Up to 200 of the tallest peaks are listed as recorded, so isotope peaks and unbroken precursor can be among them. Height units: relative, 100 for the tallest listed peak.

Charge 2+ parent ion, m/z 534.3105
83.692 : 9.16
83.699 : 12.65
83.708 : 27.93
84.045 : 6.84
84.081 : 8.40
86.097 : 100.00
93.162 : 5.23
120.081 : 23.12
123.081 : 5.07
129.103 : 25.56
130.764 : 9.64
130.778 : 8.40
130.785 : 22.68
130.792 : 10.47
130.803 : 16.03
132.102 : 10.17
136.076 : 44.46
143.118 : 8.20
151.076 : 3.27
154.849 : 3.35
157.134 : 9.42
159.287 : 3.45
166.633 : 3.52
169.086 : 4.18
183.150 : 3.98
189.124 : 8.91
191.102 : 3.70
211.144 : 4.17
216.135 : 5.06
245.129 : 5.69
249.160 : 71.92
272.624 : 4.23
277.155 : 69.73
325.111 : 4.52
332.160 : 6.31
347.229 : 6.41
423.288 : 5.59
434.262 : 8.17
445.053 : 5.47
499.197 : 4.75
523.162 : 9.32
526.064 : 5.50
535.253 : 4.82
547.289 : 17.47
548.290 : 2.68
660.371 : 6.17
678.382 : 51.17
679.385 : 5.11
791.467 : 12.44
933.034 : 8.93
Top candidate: YLLPFSKSI
Confidence: 0.99
Modified residues: none; Elemental formula: C53H82N10O13; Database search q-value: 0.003
Annotation: 132.102 [y1 +I]; 347.229 [y3 +KS]; 434.262 [y4 +S]; 678.382 [y6 +PF]; 791.467 [y7 +L]; 277.155 [b2 +YL]; 660.371 [y6-H2O]; 249.160 [a2]; 183.150 [int(LP-CO)]; 211.144 [int(LP)]; 216.135 [int(SK)]; 245.129 [int(PF)]; 332.160 [int(PFS)]; 547.289 [int(PFSKS)]; 84.081 [immonium K-NH3]; 86.097 [immonium L/I]; 120.081 [immonium F]; 136.076 [immonium Y]; 548.290 [int(PFSKS) isotope]; 679.385 [y6 isotope]

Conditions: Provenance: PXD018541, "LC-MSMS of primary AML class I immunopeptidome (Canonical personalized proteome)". Taxon: Homo sapiens. The sample: material: leukemic blasts; clinical group: acute myeloid leukemia; extract: MHC class I peptides. The spectra come from peptides that were not subjected to protease digestion. Acquisition was done on Q Exactive HF.